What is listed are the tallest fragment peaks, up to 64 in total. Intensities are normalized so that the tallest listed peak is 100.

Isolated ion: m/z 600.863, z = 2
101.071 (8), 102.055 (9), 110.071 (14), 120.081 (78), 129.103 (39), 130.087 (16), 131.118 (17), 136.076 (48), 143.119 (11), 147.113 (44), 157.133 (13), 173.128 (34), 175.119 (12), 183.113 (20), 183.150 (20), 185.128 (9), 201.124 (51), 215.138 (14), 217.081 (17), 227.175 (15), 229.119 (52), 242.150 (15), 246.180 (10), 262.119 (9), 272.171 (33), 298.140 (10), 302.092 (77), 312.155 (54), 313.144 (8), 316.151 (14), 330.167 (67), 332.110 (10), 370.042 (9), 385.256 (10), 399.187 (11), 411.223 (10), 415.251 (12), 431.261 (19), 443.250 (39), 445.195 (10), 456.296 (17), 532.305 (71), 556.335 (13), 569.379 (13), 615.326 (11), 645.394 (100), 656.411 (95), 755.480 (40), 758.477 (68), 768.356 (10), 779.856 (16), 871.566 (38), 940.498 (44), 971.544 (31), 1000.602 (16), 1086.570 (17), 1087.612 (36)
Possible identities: {"LSELLITGQVK": 0.99}
Mods: none | Formula: C54H97N13O17 | Theoretical neutral mass: 1199.7125 Da | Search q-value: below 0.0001 | Species: Liquorilactobacillus nagelii | Precursor neutral mass: 1199.711 Da
Fragment ions:
101.071 8 Imm-Q
102.055 9 Imm-E
110.071 14 ?
120.081 78 ?
129.103 39 y(1)-H2O
130.087 16 y(1)-NH3
131.118 17 ?
136.076 48 ?
143.119 11 ?
147.113 44 y(1)
157.133 13 ?
173.128 34 a(2)
175.119 12 ?
183.113 20 b(2)-H2O
183.150 20 ?
185.128 9 ?
201.124 51 b(2)
215.138 14 IT internal
217.081 17 SE internal
227.175 15 LL internal
229.119 52 ?
242.150 15 ?
246.180 10 y(2)
262.119 9 ?
272.171 33 ?
298.140 10 ?
302.092 77 ?
312.155 54 b(3)-H2O
313.144 8 ?
316.151 14 ?
330.167 67 b(3)
332.110 10 ?
370.042 9 ?
385.256 10 ?
399.187 11 ?
411.223 10 ?
415.251 12 ?
431.261 19 y(4)
443.250 39 b(4)
445.195 10 ?
456.296 17 ?
532.305 71 y(5)
556.335 13 b(5)
569.379 13 ?
615.326 11 ?
645.394 100 y(6)
656.411 95 ?
755.480 40 ?
758.477 68 y(7)
768.356 10 ?
779.856 16 ?
871.566 38 y(8)
940.498 44 ?
971.544 31 ?
1000.602 16 y(9)
1086.570 17 ?
1087.612 36 ?

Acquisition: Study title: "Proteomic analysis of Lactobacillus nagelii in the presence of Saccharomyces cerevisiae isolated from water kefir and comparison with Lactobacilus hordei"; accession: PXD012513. Recorded for this sample: organism: Liquorilactobacillus hordei; strain: TMW 1.1822; material: whole culture cells; treatment: none (single culture); time: 10 hour; medium: water kefir medium. Protease: trypsin. Acquired on Q Exactive HF with HCD.